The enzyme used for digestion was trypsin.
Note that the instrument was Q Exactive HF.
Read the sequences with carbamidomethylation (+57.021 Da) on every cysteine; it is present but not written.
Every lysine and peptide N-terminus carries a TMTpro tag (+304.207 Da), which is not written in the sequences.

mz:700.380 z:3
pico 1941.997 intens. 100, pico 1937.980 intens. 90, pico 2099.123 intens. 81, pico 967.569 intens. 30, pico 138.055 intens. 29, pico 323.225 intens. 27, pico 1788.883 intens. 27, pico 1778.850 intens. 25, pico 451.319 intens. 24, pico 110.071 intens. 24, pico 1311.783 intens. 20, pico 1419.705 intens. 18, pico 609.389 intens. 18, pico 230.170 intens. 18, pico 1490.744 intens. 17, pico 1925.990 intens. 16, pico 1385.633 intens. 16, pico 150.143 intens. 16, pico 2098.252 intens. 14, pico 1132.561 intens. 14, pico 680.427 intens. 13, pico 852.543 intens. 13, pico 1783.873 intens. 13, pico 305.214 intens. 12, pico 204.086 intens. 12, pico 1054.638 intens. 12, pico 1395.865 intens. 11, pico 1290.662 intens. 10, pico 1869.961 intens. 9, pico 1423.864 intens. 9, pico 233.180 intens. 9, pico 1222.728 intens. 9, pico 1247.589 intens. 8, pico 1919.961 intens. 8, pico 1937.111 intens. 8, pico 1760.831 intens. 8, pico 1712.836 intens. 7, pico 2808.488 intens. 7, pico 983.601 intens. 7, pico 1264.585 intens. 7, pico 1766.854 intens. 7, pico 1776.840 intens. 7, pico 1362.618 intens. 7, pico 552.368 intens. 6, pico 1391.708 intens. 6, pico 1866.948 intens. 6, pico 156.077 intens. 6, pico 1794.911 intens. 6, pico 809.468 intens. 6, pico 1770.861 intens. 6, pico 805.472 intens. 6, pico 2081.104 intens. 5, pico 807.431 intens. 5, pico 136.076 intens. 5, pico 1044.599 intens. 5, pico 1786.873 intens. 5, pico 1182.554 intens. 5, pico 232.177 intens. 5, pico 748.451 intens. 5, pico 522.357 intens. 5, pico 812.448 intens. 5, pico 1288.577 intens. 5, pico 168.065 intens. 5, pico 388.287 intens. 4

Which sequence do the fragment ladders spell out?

The precursor at m/z 700.380, charge 3+, has a neutral mass of 2098.118 Da.

y series, reading in from the C-terminus, initial value water plus a proton (19.018):
y1 451.319: +432.301 = K(+304.21)
y2 552.368: +101.049 = T
y3 609.389: +57.021 = G
y4 680.427: +71.038 = A
y5 809.468: +129.041 = E
y7 1132.561: +323.093 = a mass that would fit C(+57.02) + Y
y8 1247.589: +115.028 = D
y9 1362.618: +115.029 = D
The whole peptide (MH+) lies 736.51 above the last y ion, matching K(+304.21) with the terminal +304.21

We read the b series from the N-terminus, starting from a proton (1.007):
b2 852.543: +851.536 = a mass that would fit D + K(+304.21), after taking off the terminal +304.21
b3 967.569: +115.026 = D
b5 1290.662: +323.093 = a mass that would fit C(+57.02) + Y
b6 1419.705: +129.043 = E
b7 1490.744: +71.039 = A
MH+ minus water minus the last b ion: 590.37 = an unresolved gap

Together the steps give KDD(323.093 Da)EAGTK, with each open stretch written as its mass.

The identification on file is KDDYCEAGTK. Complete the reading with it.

The gap of 323.093 is YC(+57.02), calculated 323.094.
Calculated mass 2098.119 Da; observed 2098.118 Da.

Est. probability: 0.99
Marked peaks:
mz,ion
451.319,y1
552.368,y2
609.389,y3
680.427,y4
809.468,y5
1132.561,y7
1247.589,y8
1362.618,y9
852.543,b2
967.569,b3
1290.662,b5
1419.705,b6
1490.744,b7
1391.708,a6
2099.123,prec
136.076,Y immonium
305.214,cleaved tag